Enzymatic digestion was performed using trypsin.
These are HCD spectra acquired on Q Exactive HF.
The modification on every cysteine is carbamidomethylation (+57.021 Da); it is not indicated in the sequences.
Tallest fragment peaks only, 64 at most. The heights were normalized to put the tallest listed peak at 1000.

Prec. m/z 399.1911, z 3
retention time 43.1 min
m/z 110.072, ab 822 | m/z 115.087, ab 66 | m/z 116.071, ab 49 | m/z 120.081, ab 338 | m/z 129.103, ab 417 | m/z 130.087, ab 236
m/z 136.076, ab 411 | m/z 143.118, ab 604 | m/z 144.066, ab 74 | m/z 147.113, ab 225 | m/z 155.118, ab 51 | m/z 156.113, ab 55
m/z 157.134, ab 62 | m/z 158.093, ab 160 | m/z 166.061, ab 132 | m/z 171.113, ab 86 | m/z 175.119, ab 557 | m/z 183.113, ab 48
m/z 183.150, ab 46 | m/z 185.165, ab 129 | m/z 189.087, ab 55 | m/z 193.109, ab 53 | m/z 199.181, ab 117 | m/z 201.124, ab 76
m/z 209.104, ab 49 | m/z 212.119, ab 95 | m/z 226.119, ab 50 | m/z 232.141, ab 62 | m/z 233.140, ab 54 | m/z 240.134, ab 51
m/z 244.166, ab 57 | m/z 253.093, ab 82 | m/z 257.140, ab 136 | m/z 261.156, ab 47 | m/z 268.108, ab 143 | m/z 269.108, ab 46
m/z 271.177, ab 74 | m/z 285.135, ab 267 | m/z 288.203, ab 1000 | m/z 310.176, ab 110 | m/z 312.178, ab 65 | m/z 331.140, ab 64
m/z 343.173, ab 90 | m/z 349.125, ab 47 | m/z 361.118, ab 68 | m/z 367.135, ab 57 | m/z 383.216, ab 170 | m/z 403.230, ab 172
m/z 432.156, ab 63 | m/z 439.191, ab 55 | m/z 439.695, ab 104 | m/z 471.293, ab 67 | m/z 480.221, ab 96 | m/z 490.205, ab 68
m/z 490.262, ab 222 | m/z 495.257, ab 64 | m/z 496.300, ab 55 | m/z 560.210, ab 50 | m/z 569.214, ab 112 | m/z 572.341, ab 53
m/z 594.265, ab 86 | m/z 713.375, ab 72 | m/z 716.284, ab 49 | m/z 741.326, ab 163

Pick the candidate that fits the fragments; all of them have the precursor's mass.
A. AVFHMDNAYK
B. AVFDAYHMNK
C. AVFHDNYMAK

Which one? A, AVFHMDNAYK.

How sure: 0.99
Matched peaks:
110.07 Imm-H
120.08 Imm-F
129.10 y1-18
130.09 y1-17
136.08 Imm-Y
143.12 a2
147.11 y1
171.11 b2
310.18 y2
361.12 int. MDN
432.16 int. MDNA
439.70 y7(2+)
495.26 y4
741.33 y6
Further peaks fit a co-eluting peptide: NLHDNLSDLR (3+, m/z 399.54): y1 175.12, y2 288.20, y3 403.23, b4 480.22, y4 490.26, b5 594.27